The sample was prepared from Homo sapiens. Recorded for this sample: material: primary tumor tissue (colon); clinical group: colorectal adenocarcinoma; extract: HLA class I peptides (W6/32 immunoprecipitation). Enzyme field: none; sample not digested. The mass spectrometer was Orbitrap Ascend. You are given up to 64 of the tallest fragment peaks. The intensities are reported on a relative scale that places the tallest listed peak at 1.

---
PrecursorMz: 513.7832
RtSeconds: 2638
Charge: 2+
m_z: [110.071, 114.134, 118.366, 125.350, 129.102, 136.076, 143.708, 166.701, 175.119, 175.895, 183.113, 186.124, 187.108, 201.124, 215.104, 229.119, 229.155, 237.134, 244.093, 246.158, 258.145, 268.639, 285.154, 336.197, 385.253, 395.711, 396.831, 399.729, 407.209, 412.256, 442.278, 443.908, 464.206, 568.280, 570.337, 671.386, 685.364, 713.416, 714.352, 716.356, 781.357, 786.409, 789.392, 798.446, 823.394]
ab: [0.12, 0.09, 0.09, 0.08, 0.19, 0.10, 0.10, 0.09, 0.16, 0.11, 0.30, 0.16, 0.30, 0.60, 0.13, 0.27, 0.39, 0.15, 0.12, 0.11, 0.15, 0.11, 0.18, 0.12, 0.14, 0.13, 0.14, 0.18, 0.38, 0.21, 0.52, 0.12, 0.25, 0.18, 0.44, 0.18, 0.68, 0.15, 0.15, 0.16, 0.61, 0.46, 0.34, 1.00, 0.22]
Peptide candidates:
1) EVIDQGPIR 0.99
Chemical formula: C44H75N13O15
Calculated mass: 1025.5506 Da
Precursor error: +1.3 ppm
Explained intensity: 37%
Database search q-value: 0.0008
Observed mass: 1025.552 Da
Order taken from the database: E1-V2, P7-I8
Labelled peaks:
* 175.119 = y1
* 385.253 = y3
* 442.278 = y4
* 570.337 = y5
* 685.364 = y6
* 798.446 = y7
* 399.729 = y7^2
* 229.119 = b2
* 201.124 = a2